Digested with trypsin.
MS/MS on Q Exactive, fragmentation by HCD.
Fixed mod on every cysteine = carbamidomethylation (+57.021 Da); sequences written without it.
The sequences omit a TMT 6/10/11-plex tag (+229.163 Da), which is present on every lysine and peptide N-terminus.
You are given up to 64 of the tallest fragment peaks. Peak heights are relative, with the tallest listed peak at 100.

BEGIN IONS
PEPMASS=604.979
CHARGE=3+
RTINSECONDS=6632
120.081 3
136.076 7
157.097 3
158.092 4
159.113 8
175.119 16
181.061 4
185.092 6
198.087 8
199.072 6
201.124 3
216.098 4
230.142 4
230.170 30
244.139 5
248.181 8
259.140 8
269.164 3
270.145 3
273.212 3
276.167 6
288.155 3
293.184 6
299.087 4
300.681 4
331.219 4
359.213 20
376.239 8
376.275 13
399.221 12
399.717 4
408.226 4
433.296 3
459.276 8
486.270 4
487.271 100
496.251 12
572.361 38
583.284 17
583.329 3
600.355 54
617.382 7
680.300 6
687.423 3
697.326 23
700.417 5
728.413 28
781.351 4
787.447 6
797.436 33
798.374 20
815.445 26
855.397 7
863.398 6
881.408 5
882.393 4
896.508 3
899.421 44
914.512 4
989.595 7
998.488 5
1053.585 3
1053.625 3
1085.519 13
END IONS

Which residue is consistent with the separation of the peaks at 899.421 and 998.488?
Gap: 99.067 | Match: valine (V) | Residue mass: 99.068

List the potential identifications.
EQLQSVTTNSGYTR
P(correct): 99%

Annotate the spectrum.
ion	m/z
imm. Y	136.076
y1-NH3	158.092
y1	175.119
internal QS-H2O	198.087
internal VT	201.124
internal QS	216.098
tag ion	230.170
y2-NH3	259.140
internal SVT-H2O	270.145
y2	276.167
internal SVT	288.155
a1	331.219
b1	359.213
a2	459.276
b2	487.271
y4	496.251
a3	572.361
y5	583.284
b3-NH3	583.329
b3	600.355
y6-NH3	680.300
y6	697.326
a4	700.417
b4	728.413
y7-NH3	781.351
a5	787.447
b5-H2O	797.436
y7	798.374
b5	815.445
y8-H2O	881.408
y8-NH3	882.393
b6-H2O	896.508
y8	899.421
b6	914.512
y9	998.488
y10	1085.519

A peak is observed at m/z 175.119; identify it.
It is y1 at m/z 175.119: the last residue (R), charge 1+.

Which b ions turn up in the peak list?
b1, b2, b3, b4, b5 and b6.

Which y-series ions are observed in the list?
y1, y2, y4, y5, y6, y7, y8, y9 and y10.